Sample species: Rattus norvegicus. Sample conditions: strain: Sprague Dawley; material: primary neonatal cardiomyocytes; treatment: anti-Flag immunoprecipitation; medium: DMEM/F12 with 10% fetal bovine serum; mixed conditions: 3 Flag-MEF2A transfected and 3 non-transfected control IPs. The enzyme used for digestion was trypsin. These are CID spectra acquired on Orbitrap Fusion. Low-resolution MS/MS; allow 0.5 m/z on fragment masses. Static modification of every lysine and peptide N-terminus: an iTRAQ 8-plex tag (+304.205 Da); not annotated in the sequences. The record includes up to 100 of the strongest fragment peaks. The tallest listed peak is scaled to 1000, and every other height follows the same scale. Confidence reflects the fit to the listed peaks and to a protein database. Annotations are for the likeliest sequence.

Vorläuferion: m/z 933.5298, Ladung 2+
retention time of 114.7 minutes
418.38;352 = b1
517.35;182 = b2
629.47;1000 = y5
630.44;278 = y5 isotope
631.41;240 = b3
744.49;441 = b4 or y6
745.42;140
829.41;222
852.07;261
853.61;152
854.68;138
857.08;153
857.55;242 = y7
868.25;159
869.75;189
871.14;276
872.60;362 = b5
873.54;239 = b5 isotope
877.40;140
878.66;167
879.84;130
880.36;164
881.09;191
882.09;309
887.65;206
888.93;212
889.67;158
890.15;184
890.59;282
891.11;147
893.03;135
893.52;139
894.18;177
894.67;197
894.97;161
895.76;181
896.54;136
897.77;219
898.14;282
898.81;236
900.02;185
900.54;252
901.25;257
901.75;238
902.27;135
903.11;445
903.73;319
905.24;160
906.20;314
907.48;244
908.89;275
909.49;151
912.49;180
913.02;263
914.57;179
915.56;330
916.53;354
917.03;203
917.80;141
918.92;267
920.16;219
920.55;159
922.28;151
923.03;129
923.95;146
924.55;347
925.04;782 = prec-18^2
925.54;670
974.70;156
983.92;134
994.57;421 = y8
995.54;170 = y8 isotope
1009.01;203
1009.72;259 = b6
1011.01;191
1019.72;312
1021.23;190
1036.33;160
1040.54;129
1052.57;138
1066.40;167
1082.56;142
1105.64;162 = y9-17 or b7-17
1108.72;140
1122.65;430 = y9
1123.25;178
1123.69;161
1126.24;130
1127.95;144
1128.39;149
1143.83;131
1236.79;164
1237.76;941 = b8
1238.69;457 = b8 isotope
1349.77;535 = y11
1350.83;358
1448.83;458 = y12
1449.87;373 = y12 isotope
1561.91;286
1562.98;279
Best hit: LVNLQHLDLLNNR
Probability: 0.99
Modifications: only the fixed ones
Chemical formula: C75[13C]7H140N25[15N]O23
Share of listed intensity explained: 33%
Backbone bonds with an ion: 7 of 12
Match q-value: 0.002
Protein match: Leucine-rich repeat-containing protein 59 (Lrrc59, Q5RJR8)
Position in protein: 84-96
Taxon: Rattus norvegicus
Observed mass: 1865.045 Da